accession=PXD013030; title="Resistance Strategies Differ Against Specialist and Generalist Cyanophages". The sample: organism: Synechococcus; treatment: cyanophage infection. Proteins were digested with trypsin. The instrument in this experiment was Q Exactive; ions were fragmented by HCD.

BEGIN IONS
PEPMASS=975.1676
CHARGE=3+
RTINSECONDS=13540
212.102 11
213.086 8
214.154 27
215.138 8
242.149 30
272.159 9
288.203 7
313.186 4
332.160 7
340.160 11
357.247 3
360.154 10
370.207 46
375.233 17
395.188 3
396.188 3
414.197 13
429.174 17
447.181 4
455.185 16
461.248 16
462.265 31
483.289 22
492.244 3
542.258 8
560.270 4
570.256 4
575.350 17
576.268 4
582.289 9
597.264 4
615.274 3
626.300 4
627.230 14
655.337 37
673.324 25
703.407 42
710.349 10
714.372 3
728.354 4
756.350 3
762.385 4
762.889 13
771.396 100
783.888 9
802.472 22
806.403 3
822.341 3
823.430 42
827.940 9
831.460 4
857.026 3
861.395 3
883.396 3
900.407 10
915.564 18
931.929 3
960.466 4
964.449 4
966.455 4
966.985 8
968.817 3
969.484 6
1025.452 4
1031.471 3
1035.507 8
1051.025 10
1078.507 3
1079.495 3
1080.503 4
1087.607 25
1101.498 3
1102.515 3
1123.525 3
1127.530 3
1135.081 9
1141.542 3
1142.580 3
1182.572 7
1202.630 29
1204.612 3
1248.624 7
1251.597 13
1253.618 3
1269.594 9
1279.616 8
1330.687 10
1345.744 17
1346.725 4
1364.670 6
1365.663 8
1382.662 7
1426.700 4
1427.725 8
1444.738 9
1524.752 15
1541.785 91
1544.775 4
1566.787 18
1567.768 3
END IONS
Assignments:
m/z 771.396: y14++
m/z 1541.785: y14+
m/z 370.207: b3+
m/z 703.407: y6+
m/z 823.430: b8+
m/z 655.337: b6+
m/z 462.265: y4+
m/z 242.149: b2+
m/z 1202.630: y11+
m/z 214.154: a2+
m/z 1087.607: y10+
m/z 802.472: y7+
m/z 483.289: b4+
m/z 915.564: y8+
m/z 375.233: y3+
m/z 575.350: y5+
m/z 455.185: PNQD internal
m/z 1524.752: y14-NH3+
m/z 627.230: PNQDGD internal
m/z 1251.597: b12-H2O+
m/z 414.197: QIGD internal
m/z 762.889: y14-NH3++
m/z 340.160: PNQ internal
m/z 212.102: PN internal
m/z 1330.687: y12+
m/z 360.154: PDF internal
m/z 1051.025: y19++
m/z 1269.594: b12+
m/z 1135.081: y21++
m/z 827.940: y15++
m/z 1444.738: y13+
m/z 213.086: DP internal
m/z 1035.507: b10+
m/z 1427.725: y13-NH3+
m/z 1365.663: b13-NH3+
m/z 1182.572: b11+
m/z 288.203: y2+
m/z 1364.670: b13-H2O+
m/z 969.484: precursor-NH3+++
m/z 560.270: PDFSL internal
m/z 762.385: y14-H2O++
m/z 806.403: b8-NH3+
m/z 615.274: PAPDFS internal
What it could be:
1. [Carbamidomethyl]-ALQIGDPAPDFSLPNQDGDLVQLSSLR (more likely than not)
Observed mass: 2922.481 Da